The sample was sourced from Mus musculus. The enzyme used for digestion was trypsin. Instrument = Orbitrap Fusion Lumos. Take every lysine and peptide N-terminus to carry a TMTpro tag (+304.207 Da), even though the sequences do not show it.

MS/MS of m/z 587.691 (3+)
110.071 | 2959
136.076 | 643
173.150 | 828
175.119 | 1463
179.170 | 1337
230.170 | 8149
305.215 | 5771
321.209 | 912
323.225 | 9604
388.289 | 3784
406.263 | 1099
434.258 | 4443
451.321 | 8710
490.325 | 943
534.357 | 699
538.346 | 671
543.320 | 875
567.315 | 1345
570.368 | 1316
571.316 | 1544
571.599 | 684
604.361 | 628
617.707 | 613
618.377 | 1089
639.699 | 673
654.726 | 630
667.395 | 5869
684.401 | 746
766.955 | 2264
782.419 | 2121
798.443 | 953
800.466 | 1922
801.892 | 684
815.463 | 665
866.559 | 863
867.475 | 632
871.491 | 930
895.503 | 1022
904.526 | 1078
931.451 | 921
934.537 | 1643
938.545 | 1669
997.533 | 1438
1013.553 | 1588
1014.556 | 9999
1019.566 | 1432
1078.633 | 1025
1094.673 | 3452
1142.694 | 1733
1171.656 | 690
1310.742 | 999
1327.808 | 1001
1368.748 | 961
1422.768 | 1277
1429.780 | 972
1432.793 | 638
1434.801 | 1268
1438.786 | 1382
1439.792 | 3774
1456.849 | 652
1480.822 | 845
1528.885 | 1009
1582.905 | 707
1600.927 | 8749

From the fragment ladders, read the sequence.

The precursor is at m/z 587.691, its charge is 3+, and its neutral mass is 1760.051 Da.

y series, C-terminal end first, starting from the mass of water plus a proton (19.018):
y1 451.321: +432.303 = K(+304.21)
y3 667.395: +216.074 = possibly C + L/I, or D + T, or E + S (order not shown)
y4 782.419: +115.024 = D
y5 895.503: +113.084 = L/I
y6 1327.808: +432.305 = K(+304.21)
Taking the last y ion from MH+ leaves 433.25 = E with the terminal +304.21

Stepping through the b ions from the N-terminus, beginning from a proton (1.007):
b1 434.258: +433.251 = E with the terminal +304.21
b2 866.559: +432.301 = K(+304.21)
b4 1094.673: +228.114 = possibly D + L/I, or E + V (order not shown)
b6 1310.742: +216.069 = possibly D + T, or E + S (order not shown)
Gap from the last b ion to MH+ - H2O: 432.31 = K(+304.21)

These steps get as far as EKLD(216.069 Da)K, leaving the gaps open. Each L may be isoleucine.

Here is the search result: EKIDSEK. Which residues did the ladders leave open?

The gap of 216.069 is SE, calculated 216.075.
Peptide mass: 1760.050 Da (calculated).

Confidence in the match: 0.95
Ions assigned: 305.22 (whole tag), 406.26 (a1), 434.26 (b1), 451.32 (y1), 490.33 (b3^2+), 667.40 (y3), 782.42 (y4), 866.56 (b2), 895.50 (y5), 1094.67 (b4), 1310.74 (b6), 1327.81 (y6)